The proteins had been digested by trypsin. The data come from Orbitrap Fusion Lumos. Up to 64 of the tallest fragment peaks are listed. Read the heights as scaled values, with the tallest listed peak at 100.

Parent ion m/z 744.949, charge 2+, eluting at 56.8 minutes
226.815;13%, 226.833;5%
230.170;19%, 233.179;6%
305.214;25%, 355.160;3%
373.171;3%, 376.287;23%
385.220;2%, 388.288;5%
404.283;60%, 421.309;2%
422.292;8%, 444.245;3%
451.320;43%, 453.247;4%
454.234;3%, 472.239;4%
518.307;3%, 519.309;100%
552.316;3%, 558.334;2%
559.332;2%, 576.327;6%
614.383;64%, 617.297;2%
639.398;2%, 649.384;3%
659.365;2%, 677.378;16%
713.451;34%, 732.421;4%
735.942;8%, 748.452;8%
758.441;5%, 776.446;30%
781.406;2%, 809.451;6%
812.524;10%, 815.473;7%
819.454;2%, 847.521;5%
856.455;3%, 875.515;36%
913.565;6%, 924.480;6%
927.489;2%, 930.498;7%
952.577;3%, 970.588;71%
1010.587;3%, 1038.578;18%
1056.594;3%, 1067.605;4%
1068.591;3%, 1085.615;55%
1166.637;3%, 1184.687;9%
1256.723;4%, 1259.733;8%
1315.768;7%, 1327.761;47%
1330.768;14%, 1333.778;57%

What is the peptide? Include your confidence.
(tmtpro)-VN(deam)GTVVYK(tmtpro)
Estimated confidence: 0.99

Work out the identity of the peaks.
y1 451.320; y2 614.383; y3 713.451; y4 812.524; y5 913.565; y6 970.588; y7 1085.615; b1 404.283; b2 519.309; b3 576.327; b4 677.378; b5 776.446; b6 875.515; b7 1038.578; y6-H2O 952.577; y7-H2O 1067.605; y7-NH3 1068.591; b4-H2O 659.365; b5-H2O 758.441; a1 376.287; a4 649.384; a5 748.452; a6 847.521; a7 1010.587; p-H2O^2 735.942; N(deam)GTV internal 373.171; intact tag 305.214

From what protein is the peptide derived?
ABC-type transporter involved in lipoprotein release (lolE, Q6MIL7), residues 189 to 196.